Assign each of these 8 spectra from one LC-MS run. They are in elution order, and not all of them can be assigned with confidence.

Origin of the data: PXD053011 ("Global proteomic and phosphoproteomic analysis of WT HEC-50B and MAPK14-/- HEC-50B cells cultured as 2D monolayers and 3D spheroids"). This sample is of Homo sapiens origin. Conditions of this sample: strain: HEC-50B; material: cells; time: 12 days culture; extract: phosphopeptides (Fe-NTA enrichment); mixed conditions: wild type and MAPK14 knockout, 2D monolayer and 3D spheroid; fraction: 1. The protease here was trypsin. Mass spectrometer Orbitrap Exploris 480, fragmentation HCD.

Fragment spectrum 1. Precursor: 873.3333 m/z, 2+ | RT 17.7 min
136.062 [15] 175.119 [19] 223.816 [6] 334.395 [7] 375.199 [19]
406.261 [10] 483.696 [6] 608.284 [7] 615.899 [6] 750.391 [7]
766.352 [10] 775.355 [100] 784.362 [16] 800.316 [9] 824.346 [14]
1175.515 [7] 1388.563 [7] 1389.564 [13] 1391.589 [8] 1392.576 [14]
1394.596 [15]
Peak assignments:
m/z 175.119: y1 +R
m/z 375.199: y3 +AE
m/z 406.261: b1 +(+304.21)-T
m/z 750.391: b4 +SQE
m/z 824.346: precursor-98(2+)
Best candidate: (+304.21)-TSQEGS(+79.97)S(+79.97)DDAER
Assignment confidence: leaning, 75%
Alternative assignments: (+304.21)-TS(+79.97)QEGSS(+79.97)DDAER - doubtful, 5%; (+304.21)-TS(+79.97)QEGS(+79.97)SDDAER - doubtful, 5%
Species: Homo sapiens

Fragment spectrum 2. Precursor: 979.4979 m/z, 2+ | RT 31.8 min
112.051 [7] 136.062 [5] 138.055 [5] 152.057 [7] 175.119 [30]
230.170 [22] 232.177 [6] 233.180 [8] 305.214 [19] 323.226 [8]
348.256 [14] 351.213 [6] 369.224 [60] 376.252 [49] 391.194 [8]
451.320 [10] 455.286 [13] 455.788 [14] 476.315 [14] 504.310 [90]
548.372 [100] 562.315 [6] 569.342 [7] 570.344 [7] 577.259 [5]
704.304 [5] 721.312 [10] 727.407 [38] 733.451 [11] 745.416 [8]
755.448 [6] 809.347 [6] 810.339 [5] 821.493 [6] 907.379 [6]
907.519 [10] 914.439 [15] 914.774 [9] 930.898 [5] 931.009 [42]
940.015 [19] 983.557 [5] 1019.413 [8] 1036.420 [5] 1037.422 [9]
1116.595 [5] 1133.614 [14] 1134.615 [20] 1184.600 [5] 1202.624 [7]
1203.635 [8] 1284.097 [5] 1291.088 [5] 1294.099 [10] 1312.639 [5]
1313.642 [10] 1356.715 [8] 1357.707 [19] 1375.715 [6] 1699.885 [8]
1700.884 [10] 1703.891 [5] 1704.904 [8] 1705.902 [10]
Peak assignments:
m/z 451.320: y1 +K(+304.21)
m/z 548.372: y2 +P
m/z 733.451: y4 +GQ
m/z 907.519: y6 +SS
m/z 1133.614: y8 +PE
m/z 376.252: b1 +(+304.21)-A
m/z 504.310: b2 +Q
m/z 1116.595: y8-17
m/z 1202.624: y9-98
m/z 1356.715: y11-98
m/z 727.407: b5-98
m/z 1312.639: b11-98
m/z 348.256: a1
m/z 476.315: a2
m/z 305.214: cleaved tag
m/z 1203.635: y9-98 isotope
Best candidate: (+304.21)-AQPGS(+79.97)PESSGQPK(+304.21)
Assignment confidence: confident, 99%
Monoisotopic mass: 1956.9803 Da; Bonds covered: 7 of 12; Species: Homo sapiens; Stretches of unproven order: P3-S5, P6-E7, G10-Q11

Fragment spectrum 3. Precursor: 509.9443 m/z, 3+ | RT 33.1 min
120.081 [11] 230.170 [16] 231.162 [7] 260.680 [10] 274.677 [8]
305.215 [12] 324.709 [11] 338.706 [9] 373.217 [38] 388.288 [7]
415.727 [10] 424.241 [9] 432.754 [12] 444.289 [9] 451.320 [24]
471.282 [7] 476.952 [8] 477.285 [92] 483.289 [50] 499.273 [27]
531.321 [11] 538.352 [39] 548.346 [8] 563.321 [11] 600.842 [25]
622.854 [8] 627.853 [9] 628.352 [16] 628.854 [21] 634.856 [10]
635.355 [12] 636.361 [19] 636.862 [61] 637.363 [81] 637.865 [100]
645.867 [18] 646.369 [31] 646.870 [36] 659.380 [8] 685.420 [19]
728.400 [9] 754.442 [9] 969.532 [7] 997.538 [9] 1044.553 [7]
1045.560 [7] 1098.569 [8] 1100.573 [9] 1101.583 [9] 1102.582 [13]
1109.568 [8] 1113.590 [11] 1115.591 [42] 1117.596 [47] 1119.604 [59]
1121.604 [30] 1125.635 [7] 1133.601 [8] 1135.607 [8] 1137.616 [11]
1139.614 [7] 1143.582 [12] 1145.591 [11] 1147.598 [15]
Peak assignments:
m/z 451.320: y1 +K(+304.21)
m/z 538.352: y2 +S
m/z 685.420: y3 +F
m/z 231.162: b1(2+) +(+304.21)-R
m/z 548.346: b2 +S
m/z 274.677: b2(2+)
m/z 338.706: b3(2+) +Q
m/z 754.442: y4-98
m/z 969.532: y6-98
m/z 531.321: b2-17
m/z 659.380: b3-17
m/z 373.217: b4-98(2+)
m/z 477.285: precursor-98(3+)
m/z 120.081: F immonium
m/z 305.215: cleaved tag
Best candidate: (+304.21)-RSQS(+79.97)FSK(+304.21)
Assignment confidence: confident, 99%
Monoisotopic mass: 1526.8103 Da; Bonds covered: 6 of 6; Species: Homo sapiens; Stretches of unproven order: none

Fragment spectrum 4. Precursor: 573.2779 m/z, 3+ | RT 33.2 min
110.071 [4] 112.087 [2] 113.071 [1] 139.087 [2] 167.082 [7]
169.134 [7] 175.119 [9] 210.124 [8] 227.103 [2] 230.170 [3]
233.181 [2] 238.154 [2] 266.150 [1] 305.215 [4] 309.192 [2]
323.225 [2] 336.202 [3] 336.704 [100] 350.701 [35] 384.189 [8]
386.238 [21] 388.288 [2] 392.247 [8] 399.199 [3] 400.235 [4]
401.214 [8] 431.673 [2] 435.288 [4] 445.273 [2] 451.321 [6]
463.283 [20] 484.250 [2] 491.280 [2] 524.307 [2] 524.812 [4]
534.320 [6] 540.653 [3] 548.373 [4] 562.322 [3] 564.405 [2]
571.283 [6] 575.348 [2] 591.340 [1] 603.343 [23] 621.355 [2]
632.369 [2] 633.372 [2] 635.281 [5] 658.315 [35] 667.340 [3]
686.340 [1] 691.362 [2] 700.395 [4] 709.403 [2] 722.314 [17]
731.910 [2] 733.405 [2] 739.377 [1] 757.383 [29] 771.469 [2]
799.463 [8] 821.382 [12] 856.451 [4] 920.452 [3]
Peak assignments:
m/z 175.119: y1 +R
m/z 401.214: y3 +PE
m/z 635.281: y5 +SM(+15.99)
m/z 722.314: y6 +S
m/z 821.382: y7 +V
m/z 920.452: y8 +V
m/z 392.247: b1 +(+304.21)-S
m/z 463.283: b2 +A
m/z 534.320: b3 +A
m/z 384.189: y3-17
m/z 484.250: y4-64
m/z 571.283: y5-64
m/z 658.315: y6-64
m/z 757.383: y7-64
m/z 856.451: y8-64
m/z 445.273: b2-18
m/z 603.343: b4-98
m/z 700.395: b5-98
m/z 799.463: b6-98
m/z 435.288: a2
m/z 112.087: R-17 immonium
m/z 305.215: cleaved tag
Best candidate: (+304.21)-SAAS(+79.97)PVVSSM(+15.99)PER
Assignment confidence: confident, 99%
Monoisotopic mass: 1716.8078 Da; Bonds covered: 9 of 12; Species: Homo sapiens; Stretches of unproven order: S4-P5, S9-M10, P11-E12

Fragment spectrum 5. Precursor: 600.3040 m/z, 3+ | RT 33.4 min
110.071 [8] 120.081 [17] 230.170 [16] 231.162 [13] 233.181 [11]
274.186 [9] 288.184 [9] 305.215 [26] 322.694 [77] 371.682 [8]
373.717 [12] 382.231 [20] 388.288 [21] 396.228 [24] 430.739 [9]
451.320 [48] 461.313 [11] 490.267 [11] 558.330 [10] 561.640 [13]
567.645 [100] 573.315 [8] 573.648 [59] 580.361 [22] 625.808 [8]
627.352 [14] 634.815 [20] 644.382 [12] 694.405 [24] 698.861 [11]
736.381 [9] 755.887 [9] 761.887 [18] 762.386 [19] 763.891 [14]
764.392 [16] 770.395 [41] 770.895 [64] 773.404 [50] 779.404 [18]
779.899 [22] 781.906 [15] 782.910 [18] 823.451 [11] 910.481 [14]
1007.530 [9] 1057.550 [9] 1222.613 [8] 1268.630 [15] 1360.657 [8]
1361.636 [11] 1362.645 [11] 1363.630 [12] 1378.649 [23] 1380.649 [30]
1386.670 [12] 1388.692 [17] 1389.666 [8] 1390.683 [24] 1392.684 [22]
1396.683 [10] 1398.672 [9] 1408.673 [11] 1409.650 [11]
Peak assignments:
m/z 451.320: y1 +K(+304.21)
m/z 580.361: y2 +E
m/z 694.405: y3 +N
m/z 823.451: y4 +E
m/z 910.481: y5 +S
m/z 1057.550: y6 +F
m/z 461.313: b1 +(+304.21)-R
m/z 231.162: b1(2+)
m/z 288.184: b2(2+) +N
m/z 371.682: b3(2+) +S(+79.97)
m/z 558.330: b2-17
m/z 644.382: b3-98
m/z 322.694: b3-98(2+)
m/z 396.228: b4-98(2+)
m/z 1007.530: b6-98
m/z 625.808: b8-98(2+)
m/z 567.645: precursor-98(3+)
m/z 120.081: F immonium
m/z 305.215: cleaved tag
Best candidate: (+304.21)-RNS(+79.97)FSENEK(+304.21)
Assignment confidence: confident, 99%
Monoisotopic mass: 1797.8908 Da; Bonds covered: 8 of 8; Species: Homo sapiens; Stretches of unproven order: none

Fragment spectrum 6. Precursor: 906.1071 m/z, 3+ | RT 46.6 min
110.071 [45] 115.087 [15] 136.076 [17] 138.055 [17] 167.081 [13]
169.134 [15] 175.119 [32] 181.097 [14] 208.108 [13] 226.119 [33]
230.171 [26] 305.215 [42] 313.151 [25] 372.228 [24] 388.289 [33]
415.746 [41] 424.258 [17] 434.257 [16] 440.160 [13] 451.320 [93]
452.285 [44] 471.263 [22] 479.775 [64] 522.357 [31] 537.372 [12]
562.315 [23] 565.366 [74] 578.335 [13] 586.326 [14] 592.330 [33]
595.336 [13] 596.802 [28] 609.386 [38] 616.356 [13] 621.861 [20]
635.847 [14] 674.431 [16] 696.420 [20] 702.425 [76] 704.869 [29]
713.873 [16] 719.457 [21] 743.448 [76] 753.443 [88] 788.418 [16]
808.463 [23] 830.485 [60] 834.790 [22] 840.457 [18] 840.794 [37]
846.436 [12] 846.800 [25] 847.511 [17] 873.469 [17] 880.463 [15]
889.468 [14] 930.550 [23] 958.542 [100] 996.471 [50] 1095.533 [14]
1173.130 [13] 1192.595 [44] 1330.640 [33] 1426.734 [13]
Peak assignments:
m/z 451.320: y1 +K(+304.21)
m/z 522.357: y2 +A
m/z 609.386: y3 +S
m/z 696.420: y4 +S
m/z 753.443: y5 +G
m/z 996.471: y6 +Y(+79.97)
m/z 1095.533: y7 +V
m/z 1192.595: y8 +P
m/z 596.802: y8(2+)
m/z 452.285: b1 +(+304.21)-F
m/z 565.366: b2 +I
m/z 702.425: b3 +H
m/z 830.485: b4 +Q
m/z 415.746: b4(2+)
m/z 958.542: b5 +Q
m/z 479.775: b5(2+)
m/z 592.330: b7(2+) +PQ
m/z 635.847: b8(2+) +S
m/z 471.263: b5-17(2+)
m/z 1426.734: b10-98
m/z 713.873: b10-98(2+)
m/z 537.372: a2
m/z 674.431: a3
m/z 930.550: a5
m/z 226.119: internal QP
m/z 313.151: internal PQS
m/z 440.160: internal PVY(+79.97)
m/z 110.071: H immonium
m/z 136.076: Y immonium
m/z 305.215: cleaved tag
Best candidate: (+304.21)-FIHQQPQSSS(+79.97)PVY(+79.97)GSSAK(+304.21)
Assignment confidence: leaning, 75%
Alternative assignments: (+304.21)-FIHQQPQSS(+79.97)SPVY(+79.97)GSSAK(+304.21) - doubtful, 20%
Species: Homo sapiens

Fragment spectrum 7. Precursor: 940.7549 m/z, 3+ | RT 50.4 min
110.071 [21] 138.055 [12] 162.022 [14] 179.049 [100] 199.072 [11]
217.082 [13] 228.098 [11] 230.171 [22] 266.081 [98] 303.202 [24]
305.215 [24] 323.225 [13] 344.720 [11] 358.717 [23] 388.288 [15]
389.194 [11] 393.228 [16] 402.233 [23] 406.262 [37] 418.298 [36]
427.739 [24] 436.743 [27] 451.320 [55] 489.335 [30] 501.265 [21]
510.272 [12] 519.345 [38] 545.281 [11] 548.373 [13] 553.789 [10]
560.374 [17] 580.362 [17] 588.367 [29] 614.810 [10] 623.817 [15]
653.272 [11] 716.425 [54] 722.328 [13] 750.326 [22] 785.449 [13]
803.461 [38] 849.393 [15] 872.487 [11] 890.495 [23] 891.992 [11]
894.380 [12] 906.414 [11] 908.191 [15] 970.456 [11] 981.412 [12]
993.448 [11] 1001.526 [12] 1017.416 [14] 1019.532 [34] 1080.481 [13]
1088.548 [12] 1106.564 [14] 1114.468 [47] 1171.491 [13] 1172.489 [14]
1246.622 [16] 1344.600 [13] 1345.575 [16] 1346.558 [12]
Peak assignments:
m/z 179.049: y1 +C(+57.02)
m/z 266.081: y2 +S
m/z 1017.416: y9
m/z 1114.468: y10 +P
m/z 1171.491: y11 +G
m/z 406.262: b1 +(+304.21)-T
m/z 519.345: b2 +L
m/z 588.367: b3-98
m/z 716.425: b4-98
m/z 803.461: b5-98
m/z 890.495: b6-98
m/z 970.456: b6-18
m/z 1019.532: b7-98
m/z 1106.564: b8-98
m/z 1344.600: b10-18
m/z 199.072: internal SE-18
m/z 217.082: internal SE
m/z 389.194: internal PPGH
m/z 653.272: internal PGHTME
m/z 110.071: H immonium
m/z 305.215: cleaved tag
m/z 1172.489: y11 isotope
Best candidate: (+304.21)-TLS(+79.97)QSSESGTLSSGPPGHTMEVSC(+57.02)
Assignment confidence: fairly confident, 95%
Monoisotopic mass: 2819.2315 Da; Bonds covered: 7 of 23; Species: Homo sapiens; Stretches of unproven order: S3-S13, P16-V22

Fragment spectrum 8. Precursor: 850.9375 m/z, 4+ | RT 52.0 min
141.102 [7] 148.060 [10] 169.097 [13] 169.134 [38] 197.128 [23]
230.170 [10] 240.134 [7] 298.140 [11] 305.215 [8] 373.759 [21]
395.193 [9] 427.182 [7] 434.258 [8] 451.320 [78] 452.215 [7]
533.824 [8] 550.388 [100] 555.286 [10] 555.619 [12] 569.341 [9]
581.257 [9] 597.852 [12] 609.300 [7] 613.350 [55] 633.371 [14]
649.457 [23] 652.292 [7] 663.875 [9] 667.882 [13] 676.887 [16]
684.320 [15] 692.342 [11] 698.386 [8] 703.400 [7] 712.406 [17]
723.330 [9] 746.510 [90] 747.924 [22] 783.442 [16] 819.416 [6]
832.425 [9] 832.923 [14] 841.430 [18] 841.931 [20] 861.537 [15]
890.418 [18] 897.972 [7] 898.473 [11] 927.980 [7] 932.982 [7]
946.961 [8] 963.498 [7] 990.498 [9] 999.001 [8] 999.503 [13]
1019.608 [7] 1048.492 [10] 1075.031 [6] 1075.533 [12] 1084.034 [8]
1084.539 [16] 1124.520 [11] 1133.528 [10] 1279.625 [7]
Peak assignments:
m/z 451.320: y1 +K(+304.21)
m/z 550.388: y2 +V
m/z 649.457: y3 +V
m/z 746.510: y4 +P
m/z 373.759: y4(2+)
m/z 861.537: y5 +D
m/z 1019.608: y7 +SA
m/z 434.258: b1 +(+304.21)-E
m/z 692.342: b3 +EE
m/z 613.350: b5(2+) +TK(+304.21)
m/z 663.875: b6(2+) +T
m/z 890.418: b10(2+)
m/z 946.961: b11(2+) +L
m/z 698.386: b7-98(2+)
m/z 841.430: b10-98(2+)
m/z 897.972: b11-98(2+)
m/z 999.001: b13-98(2+)
m/z 169.134: internal PV-28
m/z 197.128: internal PV
m/z 305.215: cleaved tag
m/z 841.931: b10-98(2+) isotope
m/z 898.473: b11-98(2+) isotope
m/z 999.503: b13-98(2+) isotope
Best candidate: (+304.21)-EEETK(+304.21)TS(+79.97)NGDLSDSTVSADPVVK(+304.21)
Assignment confidence: fairly confident, 90%
Monoisotopic mass: 3399.7116 Da; Bonds covered: 12 of 22; Species: Homo sapiens; Stretches of unproven order: T4-K5, S7-D10, S12-V16, S17-A18